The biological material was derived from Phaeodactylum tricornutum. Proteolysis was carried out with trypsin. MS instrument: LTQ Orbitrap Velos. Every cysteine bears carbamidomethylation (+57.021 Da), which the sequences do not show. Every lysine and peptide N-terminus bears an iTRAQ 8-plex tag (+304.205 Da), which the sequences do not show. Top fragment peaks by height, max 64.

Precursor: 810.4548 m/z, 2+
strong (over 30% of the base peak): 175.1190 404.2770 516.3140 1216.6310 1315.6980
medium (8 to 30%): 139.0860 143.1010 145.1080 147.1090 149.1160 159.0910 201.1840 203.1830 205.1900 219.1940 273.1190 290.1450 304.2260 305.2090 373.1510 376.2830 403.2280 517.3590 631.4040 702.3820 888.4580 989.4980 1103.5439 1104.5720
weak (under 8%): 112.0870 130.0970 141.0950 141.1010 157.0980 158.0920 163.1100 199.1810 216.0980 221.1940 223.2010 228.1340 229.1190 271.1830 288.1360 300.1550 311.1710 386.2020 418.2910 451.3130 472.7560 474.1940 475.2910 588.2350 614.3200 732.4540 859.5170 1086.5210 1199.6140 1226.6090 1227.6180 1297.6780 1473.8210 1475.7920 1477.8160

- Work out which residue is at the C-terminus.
  Arginine [R].

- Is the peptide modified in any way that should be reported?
  Affirmative: deamidation on N10.

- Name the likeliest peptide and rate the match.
  VINTWADIIN[Deamidated]R
Match probability: 99%
Alternatives: none close

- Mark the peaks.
  112.0870 immonium R-NH3, 158.0920 y1-NH3, 159.0910 immonium W, 175.1190 y1, 216.0980 int NT, 228.1340 int IN, 229.1190 int DI, 273.1190 y2-NH3, 288.1360 int TW, 290.1450 y2, 300.1550 int ADI, 305.2090 cleaved tag, 373.1510 int WAD, 376.2830 a1, 386.2020 y3-NH3, 403.2280 y3, 404.2770 b1, 474.1940 int TWAD, 516.3140 y4, 517.3590 b2, 614.3200 y5-NH3, 631.4040 b3, 702.3820 y6, 732.4540 b4, 888.4580 y7, 989.4980 y8, 1086.5210 y9-NH3, 1103.5439 y9, 1199.6140 y10-NH3, 1216.6310 y10